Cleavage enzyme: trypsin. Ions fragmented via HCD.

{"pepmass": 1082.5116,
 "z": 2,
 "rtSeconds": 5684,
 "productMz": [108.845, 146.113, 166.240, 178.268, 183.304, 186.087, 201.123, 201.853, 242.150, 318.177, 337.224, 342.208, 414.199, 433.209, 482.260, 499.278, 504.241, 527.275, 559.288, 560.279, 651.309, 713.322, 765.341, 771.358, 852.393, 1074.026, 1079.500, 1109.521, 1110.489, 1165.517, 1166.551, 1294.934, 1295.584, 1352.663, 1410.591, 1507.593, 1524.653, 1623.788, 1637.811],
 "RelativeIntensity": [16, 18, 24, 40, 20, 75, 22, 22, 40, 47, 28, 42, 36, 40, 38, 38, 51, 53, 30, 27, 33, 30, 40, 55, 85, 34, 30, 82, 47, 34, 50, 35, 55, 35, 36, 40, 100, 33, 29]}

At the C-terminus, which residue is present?
Lysine, symbol K.

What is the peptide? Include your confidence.
GQLDLINDGEGSLSNFADNGK
P(correct): 0.99
Competing matches: none close

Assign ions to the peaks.
186.087 [b2] | 201.123 [internal SL] | 242.150 [internal QL] | 318.177 [y3] | 414.199 [b4] | 433.209 [y4] | 504.241 [y5] | 527.275 [b5] | 651.309 [y6] | 765.341 [y7] | 852.393 [y8] | 1109.521 [y11] | 1295.584 [y13] | 1410.591 [y14] | 1524.653 [y15]

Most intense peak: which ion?
The peak at m/z 1524.653 is y15: the last 15 residues (NDGEGSLSNFADNGK), charge 1+.

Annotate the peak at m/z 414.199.
The signal at m/z 414.199 is annotated b4: the first 4 residues (GQLD), charge 1+.

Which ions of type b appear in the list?
b2, b4 and b5.

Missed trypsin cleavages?
None.